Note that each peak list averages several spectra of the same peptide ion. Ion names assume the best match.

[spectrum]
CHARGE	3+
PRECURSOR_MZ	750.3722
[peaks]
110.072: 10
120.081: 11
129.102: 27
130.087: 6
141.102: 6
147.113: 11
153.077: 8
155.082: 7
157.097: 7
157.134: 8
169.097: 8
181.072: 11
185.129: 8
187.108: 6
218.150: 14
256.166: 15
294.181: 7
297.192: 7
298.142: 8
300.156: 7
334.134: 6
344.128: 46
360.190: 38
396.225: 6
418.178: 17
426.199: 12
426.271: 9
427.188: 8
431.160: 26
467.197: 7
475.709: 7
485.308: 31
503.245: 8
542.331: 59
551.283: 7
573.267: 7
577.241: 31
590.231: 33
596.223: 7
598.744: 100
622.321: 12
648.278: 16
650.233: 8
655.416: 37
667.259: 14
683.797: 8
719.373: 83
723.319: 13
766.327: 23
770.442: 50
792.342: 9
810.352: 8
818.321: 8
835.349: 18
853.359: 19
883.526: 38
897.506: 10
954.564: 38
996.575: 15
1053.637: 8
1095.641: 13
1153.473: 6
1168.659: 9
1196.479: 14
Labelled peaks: imm. H = 110.072 | y1-H2O = 129.102 | y1-NH3 = 130.087 | y1 = 147.113 | a1 = 153.077 | internal-GP = 155.082 | internal-AL-CO = 157.134 | internal-VS-H2O = 169.097 | b1 = 181.072 | internal-AL = 185.129 | internal-VS = 187.108 | y2 = 218.150 | internal-ALD = 300.156 | b5^2 = 334.134 | internal-PMD = 344.128 | b7-H2O^2 = 418.178 | b7^2 = 427.188 | internal-SPMD = 431.160 | b8^2 = 475.709 | y5 = 485.308 | y6 = 542.331 | b4 = 596.223 | b10^2 = 598.744 | b11^2 = 648.278 | y7 = 655.416 | b5 = 667.259 | b12^2 = 683.797 | b6 = 766.327 | y8 = 770.442 | b7-H2O = 835.349 | b7 = 853.359 | y9 = 883.526 | y10 = 954.564 | y11 = 1053.637 | y12 = 1168.659 | b10 = 1196.479
Top hit: (+43.01)-HYDHAVSPMDVALDIGPGLAK, 0.99
Modified residues: carbamylation on the N-terminus; Monoisotopic mass: 2248.0947 Da; Backbone bonds with an ion: 16 of 20

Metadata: In terms of species, the sample is from Escherichia coli. Which fragmentation method? HCD.